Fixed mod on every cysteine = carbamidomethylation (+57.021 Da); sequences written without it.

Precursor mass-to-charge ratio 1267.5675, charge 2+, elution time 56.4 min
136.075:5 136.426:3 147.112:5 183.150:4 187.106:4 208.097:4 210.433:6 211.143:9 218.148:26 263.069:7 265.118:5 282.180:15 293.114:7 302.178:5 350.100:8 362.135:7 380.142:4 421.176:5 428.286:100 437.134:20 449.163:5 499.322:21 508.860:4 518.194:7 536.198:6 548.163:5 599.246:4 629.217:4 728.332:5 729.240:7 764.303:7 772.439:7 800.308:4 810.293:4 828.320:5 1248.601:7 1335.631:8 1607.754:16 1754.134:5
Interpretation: YESSM(ox)DVVSNASCTTNCLAPLAK
P(correct): 0.99
Molecular formula: C103H168N28O40S3 | Calculated monoisotopic mass: 2533.1135 Da | Backbone bonds with an ion: 12 of 22 | Measured neutral mass: 2533.120 Da
Fragment matches: 428.286 y4; 218.148 y2; 499.322 y5; 437.134 internal SSM(ox)D; 1607.754 y15; 282.180 internal LAP; 211.143 internal PL; 350.100 internal SM(ox)D; 1335.631 y12; 729.240 b6; 764.303 b7-CH4SO; 362.135 b3-H2O; 772.439 y7; 263.069 internal M(ox)D; 1248.601 y11; 293.114 b2; 136.075 imm. Y; 828.320 b7; 449.163 b4-H2O; 265.118 a2; 147.112 y1; 810.293 b7-H2O; 183.150 internal PL-CO; 187.106 internal VS; 800.308 a7; 380.142 b3

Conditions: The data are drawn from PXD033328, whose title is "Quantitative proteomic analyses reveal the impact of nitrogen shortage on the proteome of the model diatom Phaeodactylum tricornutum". Source species: Phaeodactylum tricornutum. Conditions of this sample: strain: Pt1 CCMP2561; material: cells; time: 7 days. Digestion enzyme: trypsin. How were the spectra acquired? On Q Exactive HF, using HCD.